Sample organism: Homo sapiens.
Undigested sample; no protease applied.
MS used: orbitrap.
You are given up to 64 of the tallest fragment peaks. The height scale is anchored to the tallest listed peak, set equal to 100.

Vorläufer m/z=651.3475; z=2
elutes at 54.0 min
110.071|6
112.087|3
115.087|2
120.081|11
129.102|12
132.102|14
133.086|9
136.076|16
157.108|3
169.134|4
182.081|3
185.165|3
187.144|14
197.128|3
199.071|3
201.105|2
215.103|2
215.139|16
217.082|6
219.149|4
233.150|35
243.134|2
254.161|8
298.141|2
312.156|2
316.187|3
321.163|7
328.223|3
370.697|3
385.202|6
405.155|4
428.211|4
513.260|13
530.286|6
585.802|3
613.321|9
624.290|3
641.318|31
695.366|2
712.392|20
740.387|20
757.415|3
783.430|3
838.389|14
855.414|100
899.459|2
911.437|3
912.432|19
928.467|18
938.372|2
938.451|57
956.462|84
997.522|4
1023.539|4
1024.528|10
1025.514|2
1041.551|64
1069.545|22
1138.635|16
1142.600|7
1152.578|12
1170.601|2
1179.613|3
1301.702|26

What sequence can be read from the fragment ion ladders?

Given a precursor m/z of 651.3475 and a charge of 2+, the neutral mass equals 1300.680 Da.

We read the b series from the N-terminus, starting from a proton (1.007):
b2 254.161: +253.154 = a gap consistent with P + R
b3 385.202: +131.041 = M
b4 513.260: +128.058 = Q
b5 641.318: +128.058 = Q
b6 740.387: +99.069 = V
b7 855.414: +115.027 = D
b8 956.462: +101.048 = T
b9 1069.545: +113.083 = L/I
b10 1170.601: +101.056 = T
From: last b ion; to: whole peptide (MH+ - H2O); difference: 113.08 = L/I

Together the steps give <gap 253.154>MQQVDTLTL, with each open stretch written as its mass. Any L could be I.

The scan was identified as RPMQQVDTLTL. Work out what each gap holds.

RP accounts for the 253.154 gap (calc. 253.154).
Calculated mass 1300.681 Da; observed 1300.680 Da.

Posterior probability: 0.99
Assigned peaks: y1 = 132.102 | y2 = 233.150 | b2 = 254.161 | b3 = 385.202 | b4 = 513.260 | b5 = 641.318 | b5 2+ = 321.163 | b6 = 740.387 | b6 2+ = 370.697 | b7 = 855.414 | b7 2+ = 428.211 | b8 = 956.462 | b9 = 1069.545 | b10 = 1170.601 | b10 2+ = 585.802 | y2-H2O = 215.139 | y3-H2O = 328.223 | b5-NH3 = 624.290 | b5-H2O 2+ = 312.156 | b7-NH3 = 838.389 | b8-H2O = 938.451 | b10-H2O = 1152.578 | a5 = 613.321 | a6 = 712.392 | a8 = 928.467 | a9 = 1041.551 | a10 = 1142.600 | int. DT-H2O = 199.071 | int. VD = 215.103 | int. DT = 217.082 | int. TLT = 316.187 | R-NH3 immonium = 112.087